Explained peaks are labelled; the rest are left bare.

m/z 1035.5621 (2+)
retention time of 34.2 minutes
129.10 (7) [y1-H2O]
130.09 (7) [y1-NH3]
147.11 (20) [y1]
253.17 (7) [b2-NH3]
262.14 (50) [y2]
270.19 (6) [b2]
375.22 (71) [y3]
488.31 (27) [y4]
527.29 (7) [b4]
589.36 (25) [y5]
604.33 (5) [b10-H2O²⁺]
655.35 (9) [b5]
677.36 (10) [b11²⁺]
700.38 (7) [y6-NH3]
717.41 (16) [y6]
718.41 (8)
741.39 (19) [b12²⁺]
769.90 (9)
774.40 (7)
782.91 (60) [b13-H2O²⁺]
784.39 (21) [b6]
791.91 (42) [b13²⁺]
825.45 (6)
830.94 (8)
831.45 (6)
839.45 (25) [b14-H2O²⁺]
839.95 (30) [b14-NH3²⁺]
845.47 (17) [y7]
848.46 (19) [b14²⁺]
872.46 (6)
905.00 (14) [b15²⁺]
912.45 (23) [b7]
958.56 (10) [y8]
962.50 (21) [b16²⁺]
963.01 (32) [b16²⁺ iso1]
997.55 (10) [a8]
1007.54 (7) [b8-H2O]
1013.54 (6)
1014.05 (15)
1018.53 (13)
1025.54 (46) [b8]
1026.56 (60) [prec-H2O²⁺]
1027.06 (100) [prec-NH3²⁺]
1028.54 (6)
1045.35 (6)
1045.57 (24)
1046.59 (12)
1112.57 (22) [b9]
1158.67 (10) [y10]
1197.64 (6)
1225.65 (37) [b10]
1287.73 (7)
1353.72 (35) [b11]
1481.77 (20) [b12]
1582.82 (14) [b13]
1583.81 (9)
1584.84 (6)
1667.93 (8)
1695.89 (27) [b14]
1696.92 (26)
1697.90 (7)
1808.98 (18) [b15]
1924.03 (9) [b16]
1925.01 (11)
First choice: IREQQEQLSLQQTIIDK
Reliability: 99%
Modified residues: none | Molecular formula: C88H152N26O31 | Calculated mass: 2069.1117 Da | Share of listed intensity explained: 83% | Bonds covered: 14 of 16 | Stretches of unproven order: I1-R2, E3-Q4

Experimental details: Sample conditions: run type: standard. The technique used to fragment the peptides was HCD. The peptides are synthetic standards.